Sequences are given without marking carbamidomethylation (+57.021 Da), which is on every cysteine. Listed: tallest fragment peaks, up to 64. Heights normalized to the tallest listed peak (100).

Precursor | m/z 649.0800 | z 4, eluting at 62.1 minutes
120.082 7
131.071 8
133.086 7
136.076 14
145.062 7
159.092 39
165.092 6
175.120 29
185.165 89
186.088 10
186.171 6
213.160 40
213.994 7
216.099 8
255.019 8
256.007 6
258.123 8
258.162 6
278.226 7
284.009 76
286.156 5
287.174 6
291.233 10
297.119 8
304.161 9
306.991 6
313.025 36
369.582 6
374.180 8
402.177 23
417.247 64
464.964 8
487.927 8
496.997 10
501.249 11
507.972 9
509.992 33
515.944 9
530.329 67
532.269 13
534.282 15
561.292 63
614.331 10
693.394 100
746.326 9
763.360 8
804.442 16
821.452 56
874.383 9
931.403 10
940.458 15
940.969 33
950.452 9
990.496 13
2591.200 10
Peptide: VLSGAWVGFEHAGFQGQQYILER via the M+1 peak (favoured); else VLSGAWVGFEHAGFQ(deam)GQQYILER (outside chance)
Protein match: Beta-crystallin A4 (CRYBA4, P53673)
Location: 49-71
Species: Homo sapiens
Precursor neutral mass: 2592.291 Da (M+1 peak)
Assignments (best match): 175.120 [y1], 304.161 [y2], 417.247 [y3], 530.329 [y4], 693.394 [y5], 821.452 [y6], 940.458 [y16²⁺], 213.160 [b2], 614.331 [b6], 950.452 [b18²⁺], 286.156 [y2-H2O], 185.165 [a2], 145.062 [SG internal], 186.088 [QG internal], 216.099 [SGA internal], 258.123 [AW internal], 402.177 [SGAW internal], 120.082 [Imm-F], 136.076 [Imm-Y], 159.092 [Imm-W], 186.171 [a2+i]

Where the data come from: Sample source (organism): Homo sapiens. The proteins had been digested by trypsin. These are HCD spectra.